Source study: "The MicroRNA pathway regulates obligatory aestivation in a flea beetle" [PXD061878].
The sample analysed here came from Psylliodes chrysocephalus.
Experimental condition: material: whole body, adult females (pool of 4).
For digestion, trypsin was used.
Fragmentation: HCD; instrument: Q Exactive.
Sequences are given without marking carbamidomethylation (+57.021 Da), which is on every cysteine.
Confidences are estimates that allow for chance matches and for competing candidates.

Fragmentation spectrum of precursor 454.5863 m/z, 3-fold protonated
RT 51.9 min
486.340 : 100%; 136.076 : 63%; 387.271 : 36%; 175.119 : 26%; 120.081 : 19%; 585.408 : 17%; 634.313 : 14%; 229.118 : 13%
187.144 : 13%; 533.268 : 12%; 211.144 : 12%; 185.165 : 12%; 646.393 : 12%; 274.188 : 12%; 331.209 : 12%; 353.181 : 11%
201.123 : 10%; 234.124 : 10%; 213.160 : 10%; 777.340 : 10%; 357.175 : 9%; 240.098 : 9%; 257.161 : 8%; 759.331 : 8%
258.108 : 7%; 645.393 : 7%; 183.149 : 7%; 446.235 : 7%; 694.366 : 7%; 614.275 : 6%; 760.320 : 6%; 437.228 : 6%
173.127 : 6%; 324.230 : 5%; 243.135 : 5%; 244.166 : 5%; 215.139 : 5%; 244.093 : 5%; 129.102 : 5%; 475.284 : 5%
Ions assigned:
mz,ion
136.076,imm(Y)
175.119,y_1
185.165,VL-CO internal
213.160,VL internal
215.139,LE-CO internal
240.098,b_2-H2O
243.135,LE internal
244.093,EN internal
257.161,y_2-NH3
258.108,b_2
274.188,y_2
353.181,b_3-H2O
357.175,LEN internal
387.271,y_3
486.340,y_4
585.408,y_5
614.275,b_5
759.331,b_6-H2O
760.320,b_6-NH3
777.340,b_6
Peptide: EQLENYVVLVR [99%]
Modifications: none; Molecular formula: C61H100N16O19; Calculated monoisotopic mass: 1360.7351 Da; Intensity explained: 66%; Cleavages seen: 7 of 10; Order not shown by the fragments: E1-Q2, L3-N5